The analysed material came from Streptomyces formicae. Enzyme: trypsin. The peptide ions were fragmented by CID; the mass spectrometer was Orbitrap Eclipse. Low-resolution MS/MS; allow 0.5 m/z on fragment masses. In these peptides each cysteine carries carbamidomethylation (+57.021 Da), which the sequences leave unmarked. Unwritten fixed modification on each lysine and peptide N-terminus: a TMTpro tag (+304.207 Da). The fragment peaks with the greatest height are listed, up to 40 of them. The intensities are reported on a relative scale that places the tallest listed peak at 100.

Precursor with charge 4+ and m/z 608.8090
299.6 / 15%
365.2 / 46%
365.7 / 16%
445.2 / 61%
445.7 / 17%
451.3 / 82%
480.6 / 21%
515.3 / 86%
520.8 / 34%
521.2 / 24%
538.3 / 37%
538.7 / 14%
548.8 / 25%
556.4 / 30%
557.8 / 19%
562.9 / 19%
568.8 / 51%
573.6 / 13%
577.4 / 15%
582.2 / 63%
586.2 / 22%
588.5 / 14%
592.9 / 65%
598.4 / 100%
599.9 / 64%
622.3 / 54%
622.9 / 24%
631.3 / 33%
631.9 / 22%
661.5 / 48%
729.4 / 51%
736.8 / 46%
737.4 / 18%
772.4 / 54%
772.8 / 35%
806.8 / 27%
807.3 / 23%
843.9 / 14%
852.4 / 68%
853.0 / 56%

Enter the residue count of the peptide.
Length: 15 residues.

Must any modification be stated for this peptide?
Affirmative: oxidation on M14.

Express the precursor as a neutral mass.
The calculation (m/z − 1.00728) × 4 returns 2431.207 Da.

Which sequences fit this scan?
HVQWSATFPNACMM[+15.9949]K, probability 0.85 / HVQWSATFPNACM[+15.9949]MK, probability 0.10
The doubt is over which residue is modified.

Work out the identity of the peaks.
598.4 y2
451.3 y1
852.4 b12++
772.4 b11++
729.4 y3
736.8 b10++
631.3 b8++
548.8 b7-H2O++
586.2 y7++
557.8 b7++
299.6 y2++

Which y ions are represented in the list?
y1, y2, y3 and y7.